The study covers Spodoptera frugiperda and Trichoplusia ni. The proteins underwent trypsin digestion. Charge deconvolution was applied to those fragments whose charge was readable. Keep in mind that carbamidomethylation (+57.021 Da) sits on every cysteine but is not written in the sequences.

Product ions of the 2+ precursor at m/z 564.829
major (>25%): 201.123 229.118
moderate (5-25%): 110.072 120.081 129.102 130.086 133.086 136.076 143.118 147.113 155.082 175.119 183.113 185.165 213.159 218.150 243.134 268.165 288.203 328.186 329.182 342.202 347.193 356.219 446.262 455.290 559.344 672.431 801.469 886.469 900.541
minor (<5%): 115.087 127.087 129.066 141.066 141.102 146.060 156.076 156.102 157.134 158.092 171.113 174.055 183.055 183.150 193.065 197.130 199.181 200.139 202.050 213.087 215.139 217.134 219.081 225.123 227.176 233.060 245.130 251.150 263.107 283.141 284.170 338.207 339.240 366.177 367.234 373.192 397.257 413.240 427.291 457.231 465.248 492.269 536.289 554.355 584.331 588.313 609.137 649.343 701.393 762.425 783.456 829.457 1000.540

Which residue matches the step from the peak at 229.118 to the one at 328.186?
The gap amounts to 99.068; the matching residue is valine (V) at residue mass 99.068.

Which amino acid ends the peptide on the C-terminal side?
Lysine (K).

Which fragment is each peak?
| m/z | ion |
|---|---|
| 147.113 | y_1 |
| 218.150 | y_2 |
| 347.193 | y_3 |
| 446.262 | y_4 |
| 559.344 | y_5 |
| 672.431 | y_6 |
| 801.469 | y_7 |
| 900.541 | y_8 |
| 229.118 | b_2 |
| 328.186 | b_3 |
| 457.231 | b_4 |
| 129.102 | y_1-H2O |
| 130.086 | y_1-NH3 |
| 200.139 | y_2-H2O |
| 329.182 | y_3-H2O |
| 783.456 | y_7-H2O |
| 201.123 | a_2 |
| 185.165 | int LV-CO |
| 199.181 | int LL-CO |
| 213.159 | int LV |
| 215.139 | int EL-CO |
| 225.123 | int EL-H2O |
| 227.176 | int LL |
| 243.134 | int EL |
| 338.207 | int ELL-H2O |
| 342.202 | int LVE |
| 356.219 | int ELL |
| 413.240 | int LVEA |
| 455.290 | int LVEL |

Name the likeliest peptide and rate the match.
1. DLVELLVEAK (confident, 99%)